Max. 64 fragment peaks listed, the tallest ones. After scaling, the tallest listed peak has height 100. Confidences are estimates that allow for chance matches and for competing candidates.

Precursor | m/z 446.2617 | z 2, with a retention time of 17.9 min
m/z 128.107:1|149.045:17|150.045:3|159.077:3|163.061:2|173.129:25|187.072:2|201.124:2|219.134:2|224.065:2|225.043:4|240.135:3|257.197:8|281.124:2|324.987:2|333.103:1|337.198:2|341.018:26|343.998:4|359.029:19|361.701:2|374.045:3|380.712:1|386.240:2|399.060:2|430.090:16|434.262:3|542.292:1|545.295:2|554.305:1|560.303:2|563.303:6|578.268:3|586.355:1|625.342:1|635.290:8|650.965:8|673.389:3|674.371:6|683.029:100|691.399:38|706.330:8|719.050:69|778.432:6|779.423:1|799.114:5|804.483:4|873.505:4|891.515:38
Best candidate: SIKEKSSL
P(correct): 99%
Lower-ranked matches: nothing close
Modified residues: none
Formula: C38H70N10O14
Mass error: +1.7 ppm
Bonds covered: 7 of 7
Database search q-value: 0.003
Protein: TLR adapter interacting with SLC15A4 on the lysosome (TASL, Q9HAI6)
Residues: 192-199
Neutral mass: 890.509 Da
Peak annotations: parent 891.52, y6 691.40, a2 173.13, y6-17 674.37, y5 563.30, y7 804.48, y4 434.26, b6 673.39, b6^2+ 337.20, y2 219.13, y5-18 545.30, b2 201.12, b5 586.36, b7^2+ 380.71

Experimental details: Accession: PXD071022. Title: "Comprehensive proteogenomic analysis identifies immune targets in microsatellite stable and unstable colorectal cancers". Taxon: Homo sapiens. Sample details: material: primary tumor tissue (colon); clinical group: colorectal signet ring cell carcinoma; extract: HLA class I peptides (W6/32 immunoprecipitation). The peptides were analyzed without enzymatic digestion. Instrument for these spectra: Orbitrap Ascend.